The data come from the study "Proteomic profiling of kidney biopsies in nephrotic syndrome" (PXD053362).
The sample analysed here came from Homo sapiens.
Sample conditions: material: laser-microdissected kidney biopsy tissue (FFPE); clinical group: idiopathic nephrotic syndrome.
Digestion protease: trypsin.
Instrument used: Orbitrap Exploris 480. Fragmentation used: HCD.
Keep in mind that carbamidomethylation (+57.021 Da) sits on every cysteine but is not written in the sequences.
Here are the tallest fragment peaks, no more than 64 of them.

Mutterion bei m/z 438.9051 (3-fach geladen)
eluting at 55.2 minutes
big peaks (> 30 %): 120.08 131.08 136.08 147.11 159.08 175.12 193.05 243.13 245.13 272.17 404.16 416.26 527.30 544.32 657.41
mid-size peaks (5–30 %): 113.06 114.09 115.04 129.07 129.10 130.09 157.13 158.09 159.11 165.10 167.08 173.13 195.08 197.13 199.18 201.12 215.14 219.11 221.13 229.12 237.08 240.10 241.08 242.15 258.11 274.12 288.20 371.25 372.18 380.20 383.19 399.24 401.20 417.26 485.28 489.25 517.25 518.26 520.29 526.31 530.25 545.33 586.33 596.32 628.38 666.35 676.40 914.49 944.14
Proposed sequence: SALEEQLQQIR - almost certain, 99%
PTMs: none
Elemental formula: C55H95N17O20
Precursor error: -0.3 ppm
Matched intensity: 40%
Species: Homo sapiens
Measured neutral mass: 1313.693 Da
Peptide ends: one end was not made by the enzyme
Annotation: 175.12 [y1] | 544.32 [y4] | 416.26 [y3] | 131.08 [a2] | 159.08 [b2] | 527.30 [y4-NH3] | 657.41 [y5] | 401.20 [b4] | 914.49 [y7] | 288.20 [y2] | 372.18 [internal LEE] | 530.25 [b5] | 399.24 [y3-NH3] | 158.09 [y1-NH3] | 383.19 [b4-H2O] | 526.31 [y4-H2O]